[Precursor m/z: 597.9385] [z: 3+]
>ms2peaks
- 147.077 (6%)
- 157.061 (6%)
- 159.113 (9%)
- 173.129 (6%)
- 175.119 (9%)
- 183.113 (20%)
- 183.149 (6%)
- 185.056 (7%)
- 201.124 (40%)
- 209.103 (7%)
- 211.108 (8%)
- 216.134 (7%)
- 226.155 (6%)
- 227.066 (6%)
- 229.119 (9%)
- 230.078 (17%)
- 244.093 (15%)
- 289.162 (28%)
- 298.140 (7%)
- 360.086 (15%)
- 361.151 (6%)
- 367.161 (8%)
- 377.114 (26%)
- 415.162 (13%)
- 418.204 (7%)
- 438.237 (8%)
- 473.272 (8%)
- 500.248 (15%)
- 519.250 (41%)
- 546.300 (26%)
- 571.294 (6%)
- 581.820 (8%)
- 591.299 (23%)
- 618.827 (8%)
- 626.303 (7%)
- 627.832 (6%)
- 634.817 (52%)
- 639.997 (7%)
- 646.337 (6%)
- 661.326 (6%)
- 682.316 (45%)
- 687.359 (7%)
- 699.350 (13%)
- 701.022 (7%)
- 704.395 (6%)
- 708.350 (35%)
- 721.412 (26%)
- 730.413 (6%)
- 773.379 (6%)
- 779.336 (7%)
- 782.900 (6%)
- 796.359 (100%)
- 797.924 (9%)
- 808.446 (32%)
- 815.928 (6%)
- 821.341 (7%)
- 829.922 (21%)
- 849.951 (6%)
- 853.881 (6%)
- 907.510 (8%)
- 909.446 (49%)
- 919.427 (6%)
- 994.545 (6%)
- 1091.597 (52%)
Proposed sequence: DNM[+15.9949]FSGSKINYTENR
Confidence: 0.99
Matched intensity: 50% | Backbone bonds with an ion: 11 of 14 | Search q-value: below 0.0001 | From protein: Glucose-6-phosphate isomerase (Gpi, P06745) | Location: 82-96 | Protein's organism: Mus musculus | Neutral mass: 1790.794 Da
Assignments: y1+ 175.119, int(SK) 216.134, b2+ 230.078, int(EN) 244.093, y2+ 289.162, b3-NH3+ 360.086, b3+ 377.114, y3+ 418.204, y4+ 519.250, y10++ 591.299, y11-NH3++ 626.303, y11++ 634.817, y5+ 682.316, y12-H2O++ 699.350, y12++ 708.350, y6-NH3+ 779.336, y6+ 796.359, y7+ 909.446

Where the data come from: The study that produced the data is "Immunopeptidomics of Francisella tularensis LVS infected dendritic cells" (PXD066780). No enzymatic digestion preceded the measurement of these peptides. Instrument for these spectra: Q Exactive.